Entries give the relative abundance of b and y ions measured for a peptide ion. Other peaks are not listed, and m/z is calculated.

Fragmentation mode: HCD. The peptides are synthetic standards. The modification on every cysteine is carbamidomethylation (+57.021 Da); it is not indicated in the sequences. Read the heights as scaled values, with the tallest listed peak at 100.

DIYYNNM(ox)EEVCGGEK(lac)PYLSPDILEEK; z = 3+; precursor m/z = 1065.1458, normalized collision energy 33
- 147.11;15.5 y1
- 229.12;12.8 b2
- 276.16;16.6 y2
- 843.45;44.2 y7
- 930.37;13.8 b7
- 930.48;31.1 y8
- 1043.56;16.3 y9
- 1303.68;100.0 y11

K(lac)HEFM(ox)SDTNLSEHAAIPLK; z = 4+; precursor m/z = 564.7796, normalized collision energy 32
- 147.11;91.1 y1
- 234.12;2.5 b3^2
- 260.20;10.4 y2
- 307.65;8.1 b4^2
- 338.18;67.1 b2
- 357.25;100.0 y3
- 375.24;17.6 y7^2
- 381.17;45.0 b5^2
- 424.68;11.4 b6^2
- 467.22;51.9 b3
- 470.25;7.6 y13^3
- 470.33;22.6 y4
- 482.20;8.5 b7^2
- 483.27;37.7 y9^2
- 532.72;2.8 b8^2
- 539.82;22.1 y10^2
- 541.37;4.3 y5
- 596.84;18.9 y11^2
- 612.41;21.1 y6
- 614.29;85.7 b4
- 646.28;5.3 b10^2
- 647.36;17.4 y12^2
- 666.31;13.7 b17^3
- 704.88;10.9 y13^2
- 748.39;12.2 y14^2
- 749.47;9.3 y7
- 754.32;12.5 b12^2
- 761.33;27.0 b5
- 848.36;12.3 b6
- 878.51;5.8 y8
- 950.43;2.0 b16^2
- 963.39;0.7 b7
- 965.54;21.5 y9
- 1028.49;1.0 y18^2
- 1078.63;3.6 y10
- 1178.48;3.5 b9
- 1192.67;4.7 y11

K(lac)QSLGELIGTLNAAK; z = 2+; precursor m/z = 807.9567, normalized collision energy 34
- 147.11;11.7 y1
- 218.15;98.2 y2
- 289.19;11.3 y3
- 329.18;81.3 b2
- 403.23;27.3 y4
- 416.21;54.3 b3
- 516.31;19.2 y5
- 529.30;4.7 b4
- 586.32;4.9 b5
- 617.36;13.8 y6
- 674.38;83.3 y7
- 699.39;4.8 b13^2
- 715.36;7.0 b6
- 787.47;38.5 y8
- 828.45;5.6 b7
- 900.55;31.4 y9
- 941.53;4.9 b8
- 1029.59;15.7 y10
- 1086.62;82.8 y11
- 1199.70;25.2 y12
- 1286.73;100.0 y13
- 1397.76;8.7 b13
- 1414.79;5.6 y14

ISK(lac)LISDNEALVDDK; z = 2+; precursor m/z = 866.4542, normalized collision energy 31
- 147.11;54.1 y1
- 201.12;51.6 b2
- 377.17;53.1 y3
- 395.20;7.3 y7^2
- 401.24;100.0 b3
- 476.24;48.5 y4
- 509.74;0.7 y9^2
- 514.32;50.8 b4
- 589.32;18.6 y5
- 627.41;1.1 b5
- 660.36;16.7 y6
- 678.37;2.1 b12^2
- 766.40;7.2 y13^2
- 789.40;18.2 y7
- 793.40;1.1 b14^2
- 809.91;4.6 y14^2
- 1018.47;11.9 y9
- 1105.50;88.2 y10
- 1143.59;7.9 b10
- 1218.58;82.6 y11
- 1331.67;29.8 y12
- 1470.77;1.5 b13
- 1585.80;2.5 b14

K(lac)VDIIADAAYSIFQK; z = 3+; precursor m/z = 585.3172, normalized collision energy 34
- 147.11;26.8 y1
- 268.17;7.9 y4^2
- 275.17;31.0 y2
- 300.19;16.3 b2
- 321.20;7.4 b5^2
- 356.72;12.4 b6^2
- 393.21;11.6 y6^2
- 415.22;71.7 b3
- 422.24;77.6 y3
- 449.75;12.3 b8^2
- 528.30;93.9 b4
- 535.32;35.3 y4
- 622.36;97.8 y5
- 641.39;54.2 b5
- 712.42;26.2 b6
- 785.42;100.0 y6
- 827.45;60.2 b7
- 856.46;44.7 y7
- 898.49;13.7 b8
- 927.49;12.0 y8
- 1042.52;10.3 y9
- 1113.56;7.9 y10

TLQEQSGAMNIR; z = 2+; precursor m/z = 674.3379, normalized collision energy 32
- 175.12;25.5 y1
- 215.14;53.1 b2
- 288.20;13.2 y2
- 331.18;3.8 y6^2
- 343.20;29.2 b3
- 374.69;0.5 y7^2
- 402.25;20.8 y3
- 438.72;2.0 y8^2
- 472.24;12.0 b4
- 503.24;0.1 y9^2
- 533.29;27.1 y4
- 567.27;6.7 y10^2
- 600.30;6.3 b5
- 604.32;17.7 y5
- 623.81;2.0 y11^2
- 661.35;69.1 y6
- 744.35;1.9 b7
- 748.38;100.0 y7
- 815.39;0.5 b8
- 876.44;75.7 y8
- 1005.48;98.1 y9
- 1133.54;47.9 y10
- 1246.62;0.7 y11

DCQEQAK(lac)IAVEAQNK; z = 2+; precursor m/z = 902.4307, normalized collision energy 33
- 147.11;54.5 y1
- 261.16;47.2 y2
- 389.21;23.0 y3
- 460.25;62.2 y4
- 589.29;76.4 y5
- 688.36;52.3 y6
- 759.40;100.0 y7
- 872.48;70.1 y8
- 1072.60;48.4 y9
- 1143.64;53.9 y10
- 1271.70;26.0 y11
- 1400.74;25.9 y12